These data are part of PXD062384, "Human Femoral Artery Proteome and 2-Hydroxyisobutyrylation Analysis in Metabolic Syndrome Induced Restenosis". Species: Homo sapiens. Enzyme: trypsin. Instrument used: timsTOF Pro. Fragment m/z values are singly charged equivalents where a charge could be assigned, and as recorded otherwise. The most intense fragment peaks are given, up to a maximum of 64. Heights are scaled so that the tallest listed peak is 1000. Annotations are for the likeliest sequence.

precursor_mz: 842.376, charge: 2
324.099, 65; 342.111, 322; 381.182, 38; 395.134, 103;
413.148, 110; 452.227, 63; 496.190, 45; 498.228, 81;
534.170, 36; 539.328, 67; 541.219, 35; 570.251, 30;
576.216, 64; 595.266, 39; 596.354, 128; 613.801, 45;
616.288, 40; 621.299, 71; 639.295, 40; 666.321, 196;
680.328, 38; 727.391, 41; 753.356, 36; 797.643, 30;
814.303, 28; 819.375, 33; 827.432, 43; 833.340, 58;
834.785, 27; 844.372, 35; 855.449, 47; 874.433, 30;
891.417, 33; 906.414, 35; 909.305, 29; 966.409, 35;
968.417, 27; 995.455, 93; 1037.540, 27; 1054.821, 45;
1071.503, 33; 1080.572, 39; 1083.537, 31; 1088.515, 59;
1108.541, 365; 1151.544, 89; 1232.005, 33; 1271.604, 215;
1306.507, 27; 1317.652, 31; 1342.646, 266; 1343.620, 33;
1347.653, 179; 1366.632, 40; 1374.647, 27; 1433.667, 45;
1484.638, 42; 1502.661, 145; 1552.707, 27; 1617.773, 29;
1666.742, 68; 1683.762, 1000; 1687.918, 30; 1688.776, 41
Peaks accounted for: 1108.541 (b10); 342.111 (y2); 1342.646 (b12); 1271.604 (b11); 666.321 (b6); 1502.661 (b13); 413.148 (y3); 995.455 (b9); 498.228 (b9++); 324.099 (y2-H2O); 576.216 (y4); 452.227 (b4); 1484.638 (b13-H2O); 381.182 (b3); 753.356 (b7)
Best hit: KDHADVSNQLYAC[+57.0215]Y
Confidence: 99%
Not ruled out: none close
Mods: carbamidomethylation on C13; Molecular formula: C72H106N20O25S; Calculated mass: 1682.7359 Da; Intensity explained: 40%; Bond coverage: 9 of 13; Observed mass: 1682.737 Da; Termini: one end was not made by the enzyme; Residues whose order the peaks leave open: K1-H3, D5-V6, N8-Q9